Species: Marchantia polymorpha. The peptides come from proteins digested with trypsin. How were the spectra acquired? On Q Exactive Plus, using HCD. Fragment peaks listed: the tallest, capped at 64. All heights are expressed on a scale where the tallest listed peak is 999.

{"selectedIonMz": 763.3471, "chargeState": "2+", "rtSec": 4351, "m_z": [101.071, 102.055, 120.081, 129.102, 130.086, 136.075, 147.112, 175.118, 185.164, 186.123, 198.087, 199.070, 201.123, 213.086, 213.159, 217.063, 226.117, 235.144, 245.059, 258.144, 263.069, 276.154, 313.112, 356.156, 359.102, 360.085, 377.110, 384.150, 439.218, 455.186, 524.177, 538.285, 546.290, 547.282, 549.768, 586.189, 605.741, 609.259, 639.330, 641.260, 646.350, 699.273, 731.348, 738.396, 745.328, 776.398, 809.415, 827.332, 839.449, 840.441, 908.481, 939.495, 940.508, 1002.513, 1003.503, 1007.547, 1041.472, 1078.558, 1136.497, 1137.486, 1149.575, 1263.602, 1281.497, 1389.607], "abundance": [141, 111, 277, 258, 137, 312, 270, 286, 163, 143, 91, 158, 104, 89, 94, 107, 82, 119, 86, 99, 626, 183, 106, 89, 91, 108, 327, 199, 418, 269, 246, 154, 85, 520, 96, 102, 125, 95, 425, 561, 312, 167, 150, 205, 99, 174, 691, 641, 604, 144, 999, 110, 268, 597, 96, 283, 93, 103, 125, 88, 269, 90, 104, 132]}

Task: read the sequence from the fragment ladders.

Precursor neutral mass is 1524.680 Da (m/z 763.3471, charge state 2+).

The y ladder begins at 19.018 (water plus a proton) and is read from the C-terminus:
y1 147.112: +128.094 = K
y2 276.154: +129.042 = E
y3 439.218: +163.064 = Y
y4 538.285: +99.067 = V
y5 639.330: +101.045 = T
y6 738.396: +99.066 = V
y7 839.449: +101.053 = T
y8 1002.513: +163.064 = Y
y9 1149.575: +147.062 = F
y10 1263.602: +114.027 = N
Subtracting the last y ion from MH+: 262.08 = a gap (could be D + F, or M + M, in either order)

b ladder, read from the N-terminal end, beginning with a proton (1.007):
b2 263.069: +262.062 = a gap (could be D + M(+15.99), or M + M, in either order)
b3 377.110: +114.041 = N
b4 524.177: +147.067 = F

Together the steps give {262.062}NFYTVTVYEK, with each open stretch written as its mass.

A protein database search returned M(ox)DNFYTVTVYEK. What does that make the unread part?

Gap 262.062 -> M(ox)D (262.062)
Peptide mass: 1524.681 Da (calculated).

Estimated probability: 99%
Peak identities:
- E immonium, 102.055
- F immonium, 120.081
- y1-H2O, 129.102
- y1-NH3, 130.086
- Y immonium, 136.075
- y1, 147.112
- b2-CH4SO, 199.070
- b2-H2O, 245.059
- y2-H2O, 258.144
- b2, 263.069
- y2, 276.154
- b3-CH4SO, 313.112
- b3-H2O, 359.102
- b3-NH3, 360.085
- b3, 377.110
- y3, 439.218
- b4, 524.177
- y4, 538.285
- y5, 639.330
- prec-CH4SO++, 731.348
- y6, 738.396
- y7, 839.449
- y8, 1002.513
- y9, 1149.575
- y10, 1263.602